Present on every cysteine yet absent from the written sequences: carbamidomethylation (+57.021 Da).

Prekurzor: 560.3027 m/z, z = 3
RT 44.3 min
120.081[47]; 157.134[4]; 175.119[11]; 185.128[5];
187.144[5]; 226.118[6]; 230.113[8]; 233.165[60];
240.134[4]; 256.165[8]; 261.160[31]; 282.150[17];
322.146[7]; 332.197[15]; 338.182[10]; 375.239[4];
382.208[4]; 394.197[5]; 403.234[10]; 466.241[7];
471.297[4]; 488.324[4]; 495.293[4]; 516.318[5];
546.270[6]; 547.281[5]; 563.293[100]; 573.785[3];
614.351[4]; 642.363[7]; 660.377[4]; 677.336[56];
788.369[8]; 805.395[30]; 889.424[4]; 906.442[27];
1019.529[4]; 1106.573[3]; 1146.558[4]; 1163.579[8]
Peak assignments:
- 175.119: y1 +R
- 338.182: y2 +Y
- 466.241: y3 +Q
- 563.293: y4 +P
- 282.150: y4++
- 677.336: y5 +N
- 805.395: y6 +Q
- 906.442: y7 +T
- 1019.529: y8 +L
- 1163.579: y10 +GS
- 261.160: b2 +FL
- 332.197: b3 +A
- 403.234: b4 +A
- 516.318: b5 +L
- 660.377: b7 +GS
- 546.270: y4-NH3
- 788.369: y6-NH3
- 889.424: y7-NH3
- 1146.558: y10-NH3
- 573.785: y10-NH3++
- 642.363: b7-H2O
- 233.165: a2
- 375.239: a4
- 488.324: a5
- 157.134: LA-CO internal
- 185.128: LA internal
- 226.118: PQ internal
- 230.113: TQ internal
- 256.165: LAA internal
- 120.081: imm. F
Match: FLAALGSLTQNPQYR
Reliability: 99%
Modifications: none
Molecular formula: C76H119N21O22
Precursor error: +1.4 ppm
Intensity explained: 92%
Bonds covered: 12 of 14
Source protein: Calpain-13 (CAPN13, Q6MZZ7)
Measured neutral mass: 1677.886 Da
Order not fixed by the main ion series: F1-L2, G6-S7

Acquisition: The sample was obtained from Homo sapiens. Tandem mass spectra were obtained by HCD.